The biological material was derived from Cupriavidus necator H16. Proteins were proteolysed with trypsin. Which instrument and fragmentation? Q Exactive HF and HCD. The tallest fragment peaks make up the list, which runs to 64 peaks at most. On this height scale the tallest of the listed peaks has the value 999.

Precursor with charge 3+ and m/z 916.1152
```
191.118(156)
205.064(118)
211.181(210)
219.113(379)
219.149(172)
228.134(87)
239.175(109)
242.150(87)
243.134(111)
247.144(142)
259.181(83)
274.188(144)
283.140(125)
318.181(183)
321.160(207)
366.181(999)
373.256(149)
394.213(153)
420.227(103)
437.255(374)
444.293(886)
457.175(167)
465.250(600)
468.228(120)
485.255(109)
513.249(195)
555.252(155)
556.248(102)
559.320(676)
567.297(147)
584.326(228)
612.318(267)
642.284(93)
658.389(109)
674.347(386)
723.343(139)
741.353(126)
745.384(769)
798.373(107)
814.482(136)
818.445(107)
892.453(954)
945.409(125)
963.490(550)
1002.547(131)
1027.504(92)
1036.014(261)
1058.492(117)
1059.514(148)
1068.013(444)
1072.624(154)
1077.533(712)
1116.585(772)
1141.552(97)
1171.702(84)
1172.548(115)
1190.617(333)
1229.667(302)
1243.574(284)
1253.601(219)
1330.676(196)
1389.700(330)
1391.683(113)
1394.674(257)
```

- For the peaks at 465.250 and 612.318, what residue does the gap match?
  Gap of 147.068 observed, consistent with residue mass 147.068 for phenylalanine (F).

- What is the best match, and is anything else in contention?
  FAFVFPGQGSQSVGM[+15.9949]LNAFADN[+0.9840]AVVR (high)

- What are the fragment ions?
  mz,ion
191.118,a2
205.064,int. GM[+15.9949]
219.113,b2
219.149,int. FV-28
228.134,int. LN
247.144,int. FV
274.188,y2
283.140,int. PGQ
318.181,int. AFV
366.181,b3
373.256,y3
394.213,int. FVF
437.255,a4
444.293,y4
465.250,b4
555.252,int. PGQGSQ
559.320,y5
584.326,a5
612.318,b5
674.347,y6
745.384,y7
892.453,y8
963.490,y9
1036.014,y21-64(2+)
1059.514,y10-18
1068.013,y21(2+)
1077.533,y10
1141.552,y22(2+)
1190.617,y11
1253.601,b12
1330.676,y13-64
1391.683,b14-18
1394.674,y13

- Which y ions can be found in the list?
  y2, y3, y4, y5, y6, y7, y8, y9, y10, y11, y13, y21 and y22.

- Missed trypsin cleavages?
  None were missed.